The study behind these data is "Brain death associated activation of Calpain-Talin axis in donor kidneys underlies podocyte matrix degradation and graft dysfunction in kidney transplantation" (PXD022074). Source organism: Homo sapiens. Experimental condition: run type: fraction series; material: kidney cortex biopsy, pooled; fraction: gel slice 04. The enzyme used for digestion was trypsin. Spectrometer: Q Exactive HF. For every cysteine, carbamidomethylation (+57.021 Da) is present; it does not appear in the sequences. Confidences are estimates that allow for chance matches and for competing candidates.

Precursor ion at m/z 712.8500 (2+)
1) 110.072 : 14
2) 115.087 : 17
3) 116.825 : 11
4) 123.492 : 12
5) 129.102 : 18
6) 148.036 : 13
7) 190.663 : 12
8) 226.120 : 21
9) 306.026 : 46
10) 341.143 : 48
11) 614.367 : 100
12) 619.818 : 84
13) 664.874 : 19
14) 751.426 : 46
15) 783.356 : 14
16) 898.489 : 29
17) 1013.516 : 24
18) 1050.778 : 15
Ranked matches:
  DAPQDFHPDRVK (fairly confident)
Mods: none
Formula: C62H93N19O20
Precursor error: +0.7 ppm
Matched intensity: 71%
Source protein: Filamin-A (FLNA, P21333)
Residues: 665-676
Taxon: Homo sapiens
Neutral mass: 1423.685 Da
Assigned peaks:
  614.37 y5
  751.43 y6
  898.49 y7
  1013.52 y8
  619.82 y10 2+
  129.10 y1-H2O
  226.12 internal-PQ
  341.14 internal-PQD
  110.07 Imm-H